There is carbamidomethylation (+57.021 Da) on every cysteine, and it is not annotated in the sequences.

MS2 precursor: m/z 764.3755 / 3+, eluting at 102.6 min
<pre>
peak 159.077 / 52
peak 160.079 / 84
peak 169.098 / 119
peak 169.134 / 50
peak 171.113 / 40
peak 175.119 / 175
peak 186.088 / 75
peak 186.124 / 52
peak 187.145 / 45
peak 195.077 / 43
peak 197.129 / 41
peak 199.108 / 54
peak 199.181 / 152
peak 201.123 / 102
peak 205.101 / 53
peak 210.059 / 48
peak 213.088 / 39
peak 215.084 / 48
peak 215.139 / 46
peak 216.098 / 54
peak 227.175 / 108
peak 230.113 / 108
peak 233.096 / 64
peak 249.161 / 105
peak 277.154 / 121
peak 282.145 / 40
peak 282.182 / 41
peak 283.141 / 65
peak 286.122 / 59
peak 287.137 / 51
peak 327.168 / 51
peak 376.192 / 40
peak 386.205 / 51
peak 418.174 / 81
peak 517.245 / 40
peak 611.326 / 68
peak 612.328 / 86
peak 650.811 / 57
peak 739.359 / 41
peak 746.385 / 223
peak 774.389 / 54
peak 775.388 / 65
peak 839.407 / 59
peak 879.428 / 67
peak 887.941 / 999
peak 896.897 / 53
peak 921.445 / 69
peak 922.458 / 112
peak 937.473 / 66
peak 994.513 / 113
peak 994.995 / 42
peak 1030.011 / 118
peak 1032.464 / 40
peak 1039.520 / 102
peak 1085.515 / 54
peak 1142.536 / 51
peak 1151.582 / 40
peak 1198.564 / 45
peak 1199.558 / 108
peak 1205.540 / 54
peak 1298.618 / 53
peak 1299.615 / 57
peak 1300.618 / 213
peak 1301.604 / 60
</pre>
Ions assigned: 175.12 (y1), 205.10 (a2), 215.08 (b2-18), 233.10 (b2), 286.12 (b3-18), 287.14 (int(TAN)), 376.19 (y3), 386.21 (int(TANV)), 418.17 (b4), 517.25 (b5), 746.39 (y13^2), 839.41 (y15^2), 879.43 (y16-17^2), 887.94 (y16^2), 937.47 (y17^2), 994.51 (y18^2), 1030.01 (y19^2)
First choice: MTANVPADAEEGRVFVVESNR (prob. 90%)
Calculated mass: 2290.1012 Da; Matched intensity: 41%; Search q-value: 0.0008; Protein match: Plasma membrane proteolipid 3 (CELE_T23B3.2, P91491); Position in protein: 6-26; Residues the ladder does not order: M1-T2, A7-D8, A9-E18, S19-N20

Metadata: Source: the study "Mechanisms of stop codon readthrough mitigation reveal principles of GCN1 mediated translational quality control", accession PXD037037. Organisms in this study: Caenorhabditis elegans and Homo sapiens. The enzyme used for digestion was trypsin. Run on Q Exactive HF, fragmented with HCD.